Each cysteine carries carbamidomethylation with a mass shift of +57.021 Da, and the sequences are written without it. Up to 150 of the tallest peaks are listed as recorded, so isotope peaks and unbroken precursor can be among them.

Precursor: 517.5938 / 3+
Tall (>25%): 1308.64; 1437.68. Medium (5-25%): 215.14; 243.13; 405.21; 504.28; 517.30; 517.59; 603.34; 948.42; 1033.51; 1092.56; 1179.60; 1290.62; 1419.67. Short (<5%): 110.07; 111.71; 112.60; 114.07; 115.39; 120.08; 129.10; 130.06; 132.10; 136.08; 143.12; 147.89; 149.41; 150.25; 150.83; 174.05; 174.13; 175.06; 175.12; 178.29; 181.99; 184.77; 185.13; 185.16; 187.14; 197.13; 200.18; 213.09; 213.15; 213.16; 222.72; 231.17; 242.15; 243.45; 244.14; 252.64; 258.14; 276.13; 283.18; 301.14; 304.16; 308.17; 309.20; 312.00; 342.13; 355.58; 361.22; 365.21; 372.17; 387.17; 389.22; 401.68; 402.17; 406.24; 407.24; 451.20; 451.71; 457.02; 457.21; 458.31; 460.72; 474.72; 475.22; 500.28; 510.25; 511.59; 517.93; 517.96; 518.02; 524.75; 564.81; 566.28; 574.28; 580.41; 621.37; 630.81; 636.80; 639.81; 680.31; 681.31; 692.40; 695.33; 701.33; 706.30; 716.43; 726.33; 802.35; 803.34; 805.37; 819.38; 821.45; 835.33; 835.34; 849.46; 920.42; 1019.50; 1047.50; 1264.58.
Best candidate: IEESPGAELVVTER with a sodium ion in place of a proton (+21.982 Da); the site is not settled [90%]
Protein match: Programmed cell death protein 1 (Pdcd1, Q02242)
Location: 134-147
Observed mass: 1549.760 Da
Peak assignments:
175.12 → y1
185.16 → LV-CO internal
213.16 → LV internal
215.14 → a2
243.13 → b2
244.14 → b2 isotope
252.64 → y4 2+
304.16 → y2
372.17 → b3
405.21 → y3
504.28 → y4
511.59 → precursor-H2O 3+
517.59 → precursor 3+
517.93 → precursor 3+ isotope
603.34 → y5
716.43 → y6
835.34 → b8
948.42 → b9
1019.50 → a10
1047.50 → b10
1092.56 → y10
1179.60 → y11
1290.62 → y12-H2O
1308.64 → y12
1419.67 → y13-H2O
1437.68 → y13

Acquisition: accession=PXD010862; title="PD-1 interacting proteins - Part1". The sample originates from Mus musculus. Experimental condition: material: CD4+ effector T cells; extract: Strep-Tactin affinity purification of PD-1 complexes. The proteins were cleaved with trypsin. For these measurements the instrument was Orbitrap Fusion Lumos. Multiply charged fragments may be listed at their singly charged m/z, since the data were charge-deconvoluted.